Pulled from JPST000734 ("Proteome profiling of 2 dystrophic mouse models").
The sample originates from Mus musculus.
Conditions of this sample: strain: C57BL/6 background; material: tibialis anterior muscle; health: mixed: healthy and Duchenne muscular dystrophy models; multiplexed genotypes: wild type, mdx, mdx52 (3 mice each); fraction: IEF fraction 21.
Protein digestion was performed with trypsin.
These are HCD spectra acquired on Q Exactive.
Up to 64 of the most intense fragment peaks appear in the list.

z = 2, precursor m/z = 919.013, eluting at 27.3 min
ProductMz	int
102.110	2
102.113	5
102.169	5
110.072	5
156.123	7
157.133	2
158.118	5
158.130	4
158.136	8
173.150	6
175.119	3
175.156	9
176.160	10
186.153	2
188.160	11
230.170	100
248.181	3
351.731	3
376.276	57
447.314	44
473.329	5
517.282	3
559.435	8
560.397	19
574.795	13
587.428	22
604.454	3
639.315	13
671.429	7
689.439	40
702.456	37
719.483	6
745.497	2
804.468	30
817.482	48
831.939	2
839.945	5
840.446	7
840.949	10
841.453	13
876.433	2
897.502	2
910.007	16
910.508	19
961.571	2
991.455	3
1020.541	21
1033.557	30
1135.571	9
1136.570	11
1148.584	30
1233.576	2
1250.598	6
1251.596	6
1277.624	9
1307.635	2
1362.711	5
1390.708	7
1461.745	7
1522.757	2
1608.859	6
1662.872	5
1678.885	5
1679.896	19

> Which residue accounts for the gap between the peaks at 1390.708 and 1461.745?
Observed difference: 71.037. Matching residue: alanine (A). Residue mass: 71.037.

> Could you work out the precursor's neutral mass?
(m/z − 1.00728) × 2 = 1836.011 Da.

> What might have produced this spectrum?
(+229.16)-K(+229.16)DDTDDEIAK(+229.16) (99%)

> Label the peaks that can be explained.
tag ion 230.17
y1 376.28
y2 447.31
b5 2+ 517.28
a1 559.44
y3 560.40
b6 2+ 574.80
b1 587.43
b7 2+ 639.32
y4-H2O 671.43
y4 689.44
b2 702.46
y5 804.47
b3 817.48
precursor-H2O 2+ 910.01
precursor-H2O 2+ isotope 910.51
y7 1020.54
b5 1033.56
y8 1135.57
y8 isotope 1136.57
b6 1148.58
y9-NH3 1233.58
y9 1250.60
y9 isotope 1251.60
b7 1277.62
a8 1362.71
b8 1390.71
b9 1461.75